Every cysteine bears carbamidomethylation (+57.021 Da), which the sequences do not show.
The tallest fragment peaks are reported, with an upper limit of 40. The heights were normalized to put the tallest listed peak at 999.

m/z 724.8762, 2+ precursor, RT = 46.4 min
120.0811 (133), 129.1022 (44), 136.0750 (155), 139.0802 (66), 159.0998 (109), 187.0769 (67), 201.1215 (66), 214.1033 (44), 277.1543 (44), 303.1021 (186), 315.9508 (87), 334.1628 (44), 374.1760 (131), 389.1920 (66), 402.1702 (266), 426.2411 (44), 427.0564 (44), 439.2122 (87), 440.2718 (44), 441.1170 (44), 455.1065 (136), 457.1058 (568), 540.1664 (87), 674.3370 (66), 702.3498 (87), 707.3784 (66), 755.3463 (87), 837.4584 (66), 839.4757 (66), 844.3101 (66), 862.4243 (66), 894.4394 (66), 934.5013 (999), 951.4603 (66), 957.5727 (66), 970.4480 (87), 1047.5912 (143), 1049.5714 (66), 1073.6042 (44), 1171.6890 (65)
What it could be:
* [+42.0106]-MEVLPISIDAYR, good
Theoretical neutral mass: 1447.7381 Da; Error: -0.2 ppm; Matched intensity: 43%; Cleavages seen: 4 of 11; Protein match: Pyrroline-5-carboxylate reductase (E5676_scaffold523G00130, A0A5D3DFQ4); Species: Cucumis melo
Peak labels:
136.08 → immonium Y
303.10 → b2
374.18 → a3
402.17 → b3
707.38 → b6-H2O
837.46 → y7
934.50 → y8
1047.59 → y9

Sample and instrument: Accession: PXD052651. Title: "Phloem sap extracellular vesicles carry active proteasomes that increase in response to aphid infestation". This sample is of Cucumis melo var. momordica origin. Conditions of this sample: material: phloem sap extracellular vesicles. The protein sample was treated with trypsin for digestion. Acquisition was done on TripleTOF 5600.